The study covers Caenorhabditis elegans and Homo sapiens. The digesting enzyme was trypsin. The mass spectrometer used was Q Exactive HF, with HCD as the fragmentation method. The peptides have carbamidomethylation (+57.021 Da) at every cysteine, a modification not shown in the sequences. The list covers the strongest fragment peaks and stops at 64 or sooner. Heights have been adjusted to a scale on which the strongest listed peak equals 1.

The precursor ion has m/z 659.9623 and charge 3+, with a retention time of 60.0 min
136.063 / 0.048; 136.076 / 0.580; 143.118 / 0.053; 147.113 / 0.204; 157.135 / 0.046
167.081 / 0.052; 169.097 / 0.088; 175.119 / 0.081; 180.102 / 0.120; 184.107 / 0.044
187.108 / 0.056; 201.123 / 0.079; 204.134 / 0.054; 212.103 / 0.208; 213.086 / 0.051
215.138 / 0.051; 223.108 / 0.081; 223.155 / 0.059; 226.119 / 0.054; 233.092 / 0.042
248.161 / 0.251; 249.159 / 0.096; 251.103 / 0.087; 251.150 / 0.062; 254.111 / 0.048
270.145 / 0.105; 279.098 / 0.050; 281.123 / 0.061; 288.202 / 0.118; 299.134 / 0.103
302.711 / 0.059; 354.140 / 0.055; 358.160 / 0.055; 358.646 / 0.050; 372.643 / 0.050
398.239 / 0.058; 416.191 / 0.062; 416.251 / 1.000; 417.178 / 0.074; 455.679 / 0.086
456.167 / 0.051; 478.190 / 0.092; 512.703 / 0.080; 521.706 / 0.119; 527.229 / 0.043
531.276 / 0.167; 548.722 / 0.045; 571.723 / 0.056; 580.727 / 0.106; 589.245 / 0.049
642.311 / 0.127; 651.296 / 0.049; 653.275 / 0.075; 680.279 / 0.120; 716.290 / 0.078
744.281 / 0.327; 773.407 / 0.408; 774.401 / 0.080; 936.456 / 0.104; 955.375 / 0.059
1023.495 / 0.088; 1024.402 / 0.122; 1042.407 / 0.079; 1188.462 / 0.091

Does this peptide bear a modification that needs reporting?
Affirmative: oxidation on M2.

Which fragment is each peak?
m/z 147.11: y1+ +K
m/z 248.16: y2+ +T
m/z 416.25: y4+ +PA
m/z 531.28: y5+ +D
m/z 773.41: y7+ +IE
m/z 936.46: y8+ +Y
m/z 1023.50: y9+ +S
m/z 527.23: b4+
m/z 744.28: b6+ +GC
m/z 372.64: b6++
m/z 955.38: b8+ +PN
m/z 478.19: b8++
m/z 1042.41: b9+ +S
m/z 521.71: b9++
m/z 398.24: y4-H2O+
m/z 642.31: y6-H2O+
m/z 680.28: b6-CH4SO+
m/z 1024.40: b9-H2O+
m/z 512.70: b9-H2O++
m/z 716.29: a6+
m/z 169.10: int. PA
m/z 184.11: int. PN-CO
m/z 212.10: int. PN
m/z 213.09: int. DP
m/z 223.11: int. SY-CO
m/z 233.09: int. SY-H2O
m/z 251.10: int. SY
m/z 270.15: int. PAT
m/z 281.12: int. PNS-H2O
m/z 299.13: int. PNS
m/z 358.16: int. IED
m/z 136.08: immonium Y

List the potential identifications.
LM[Oxidation]EHGCPNSYIEDPATK
Match confidence: confident

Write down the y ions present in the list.
y1, y2, y4, y5, y7, y8 and y9.

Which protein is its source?
Integrin beta pat-3 (pat-3, Q27874, Caenorhabditis elegans), residues 83 to 99.

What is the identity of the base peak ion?
mz=416.251; ion=y4+; description=the last 4 residues (PATK), charge 1+

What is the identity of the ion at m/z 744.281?
The ion at m/z 744.281 is b6+, corresponding to the first 6 residues (LMEHGC), charge 1+.